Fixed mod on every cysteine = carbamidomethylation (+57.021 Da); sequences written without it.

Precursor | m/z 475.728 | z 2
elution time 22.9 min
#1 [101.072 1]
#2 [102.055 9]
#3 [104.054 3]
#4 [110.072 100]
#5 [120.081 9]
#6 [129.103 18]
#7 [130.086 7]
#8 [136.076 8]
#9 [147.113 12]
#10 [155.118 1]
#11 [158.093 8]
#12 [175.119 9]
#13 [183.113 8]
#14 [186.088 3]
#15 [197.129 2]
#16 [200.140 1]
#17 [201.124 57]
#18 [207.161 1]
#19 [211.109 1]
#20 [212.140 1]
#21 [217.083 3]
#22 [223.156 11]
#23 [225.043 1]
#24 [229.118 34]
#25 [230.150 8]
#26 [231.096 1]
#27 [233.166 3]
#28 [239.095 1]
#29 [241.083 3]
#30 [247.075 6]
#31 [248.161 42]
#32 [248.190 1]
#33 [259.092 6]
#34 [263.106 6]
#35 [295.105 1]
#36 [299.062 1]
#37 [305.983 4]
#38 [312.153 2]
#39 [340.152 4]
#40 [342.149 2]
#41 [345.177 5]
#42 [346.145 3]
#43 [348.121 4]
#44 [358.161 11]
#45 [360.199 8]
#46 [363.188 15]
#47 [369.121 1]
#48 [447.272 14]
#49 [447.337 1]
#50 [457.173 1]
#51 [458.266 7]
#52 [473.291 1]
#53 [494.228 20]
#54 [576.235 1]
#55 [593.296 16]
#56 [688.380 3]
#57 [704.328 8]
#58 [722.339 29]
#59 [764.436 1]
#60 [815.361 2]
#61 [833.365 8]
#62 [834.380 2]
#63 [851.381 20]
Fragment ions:
| m/z | ion |
|---|---|
| 201.12 | a2 |
| 248.16 | y2 |
| 229.12 | b2 |
| 722.34 | y6 |
| 494.23 | y4 |
| 851.38 | y7 |
| 129.10 | y1-H2O |
| 593.30 | y5 |
| 363.19 | y3 |
| 147.11 | y1 |
| 358.16 | b3 |
| 102.06 | imm E |
| 704.33 | y6-H2O |
| 230.15 | y2-H2O |
| 833.37 | y7-H2O |
| 130.09 | y1-NH3 |
| 259.09 | EE internal |
| 247.08 | MD internal |
| 345.18 | y3-H2O |
| 348.12 | MDT internal |
| 340.15 | b3-H2O |
| 104.05 | imm M |
| 346.15 | VMD internal |
| 241.08 | EE-H2O internal |
| 217.08 | DT internal |
| 211.11 | b2-H2O |
| 231.10 | EE-CO internal |
Assignment: VEEVMDTK (near certain, 99%)
Modifications: none; Molecular formula: C39H67N9O16S; Matched intensity: 61%; Cleavages seen: 7 of 7; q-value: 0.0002; Source protein: Transcriptional regulator, sigma-54-dependent (prdR, Q17ZY8); Organism: Clostridioides difficile

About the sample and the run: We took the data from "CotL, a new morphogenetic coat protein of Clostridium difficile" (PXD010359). Source organism: Clostridioides difficile 630. The sample was digested using trypsin. Setup: Q Exactive HF, HCD.